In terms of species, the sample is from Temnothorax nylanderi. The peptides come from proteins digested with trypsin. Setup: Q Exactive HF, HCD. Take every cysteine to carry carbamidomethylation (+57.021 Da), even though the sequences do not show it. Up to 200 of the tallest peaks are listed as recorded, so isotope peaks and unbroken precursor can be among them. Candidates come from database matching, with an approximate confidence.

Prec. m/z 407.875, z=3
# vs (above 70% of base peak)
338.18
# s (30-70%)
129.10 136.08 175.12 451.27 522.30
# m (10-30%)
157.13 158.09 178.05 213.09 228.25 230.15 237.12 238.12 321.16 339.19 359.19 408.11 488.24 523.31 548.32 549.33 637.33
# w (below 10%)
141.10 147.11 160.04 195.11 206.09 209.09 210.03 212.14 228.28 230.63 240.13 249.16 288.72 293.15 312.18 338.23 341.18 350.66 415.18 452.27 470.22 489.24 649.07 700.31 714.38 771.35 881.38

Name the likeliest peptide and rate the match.
TKEEPDAIYR
Match probability: 99%

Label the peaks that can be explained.
imm Y = 136.08, y1-NH3 = 158.09, y1 = 175.12, b2-H2O = 212.14, internal PD = 213.09, b2 = 230.15, b5^2 = 293.15, y2-NH3 = 321.16, y2 = 338.18, y2 iso1 = 339.19, b3-H2O = 341.18, b6^2 = 350.66, b3 = 359.19, y3 = 451.27, y3 iso1 = 452.27, b4-H2O = 470.22, b4 = 488.24, b4 iso1 = 489.24, y4 = 522.30, y4 iso1 = 523.31, y5 = 637.33, b6 = 700.31, b7 = 771.35

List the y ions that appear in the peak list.
y1, y2, y3, y4 and y5.

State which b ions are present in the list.
b2, b3, b4, b5, b6 and b7.

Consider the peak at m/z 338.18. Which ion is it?
The peak at m/z 338.18 is y2: the last 2 residues (YR), charge 1+.